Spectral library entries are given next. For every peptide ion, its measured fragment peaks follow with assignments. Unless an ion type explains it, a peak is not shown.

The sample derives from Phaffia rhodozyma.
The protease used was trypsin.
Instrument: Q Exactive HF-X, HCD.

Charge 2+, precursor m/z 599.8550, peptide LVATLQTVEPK
```text
129.102 ... 0.25 y1-H2O+
130.086 ... 0.15 y1-NH3+
147.113 ... 0.16 y1+
173.092 ... 0.11 AT internal
185.165 ... 1.00 a2+
213.160 ... 0.44 b2+
215.139 ... 0.08 TL internal
244.165 ... 0.25 y2+
284.197 ... 0.08 b3+
355.197 ... 0.16 y3-H2O+
573.323 ... 0.10 y5+
701.380 ... 0.14 y6+
814.464 ... 0.13 y7+
915.514 ... 0.18 y8+
968.538 ... 0.07 y9-H2O+
986.550 ... 0.57 y9+
```
Match probability: 99%

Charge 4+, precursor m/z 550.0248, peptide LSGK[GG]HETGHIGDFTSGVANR
```text
120.081 ... 0.29 immonium F
175.119 ... 0.37 y1+
201.123 ... 0.13 b2+
289.161 ... 0.14 y2+
360.199 ... 1.00 y3+
449.553 ... 0.12 b12+++
449.885 ... 0.16 b12+++ isotope
459.268 ... 0.27 y4+
516.289 ... 0.91 y5+
531.259 ... 0.14 b9++
603.320 ... 0.87 y6+
673.825 ... 0.40 b12++
747.358 ... 0.22 b13++
788.878 ... 0.12 b14-H2O++
```
Match probability: 99%

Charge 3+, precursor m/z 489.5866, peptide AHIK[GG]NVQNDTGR
```text
110.072 ... 0.22 immonium H
158.093 ... 0.22 y1-NH3+
175.119 ... 0.92 y1+
181.109 ... 0.21 a2+
209.103 ... 0.85 b2+
215.114 ... 0.19 y2-NH3+
232.140 ... 0.23 y2+
322.188 ... 0.27 b3+
333.188 ... 0.69 y3+
448.215 ... 0.28 y4+
562.258 ... 1.00 y5+
673.289 ... 0.41 y6-NH3+
690.315 ... 0.36 y6+
```
Match probability: 99%

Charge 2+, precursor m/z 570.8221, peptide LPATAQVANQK
```text
129.102 ... 0.48 y1-H2O+
130.086 ... 0.14 y1-NH3+
141.102 ... 0.28 PA-CO internal
147.113 ... 0.28 y1+
169.097 ... 0.50 PA internal
183.149 ... 0.41 a2+
211.144 ... 0.43 b2+
258.145 ... 0.13 y2-NH3+
270.144 ... 0.22 PAT internal
275.171 ... 0.13 y2+
282.181 ... 0.13 b3+
389.215 ... 0.21 y3+
460.251 ... 0.33 y4+
505.274 ... 0.46 y10-H2O++
514.280 ... 1.00 y10++
559.321 ... 0.23 y5+
568.308 ... 0.14 PATAQV internal
687.380 ... 0.24 y6+
758.415 ... 0.28 y7+
859.463 ... 0.62 y8+
930.499 ... 0.59 y9+
1027.549 ... 0.16 y10+
```
Match probability: 99%

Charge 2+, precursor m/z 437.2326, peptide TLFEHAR
```text
110.072 ... 0.66 immonium H
120.081 ... 0.64 immonium F
175.119 ... 0.29 y1+
187.144 ... 1.00 a2+
215.139 ... 0.23 b2+
330.166 ... 0.16 y5++
383.214 ... 0.23 y3+
428.719 ... 0.19 p-NH3++
512.257 ... 0.19 y4+
659.325 ... 0.77 y5+
```
Match probability: 98%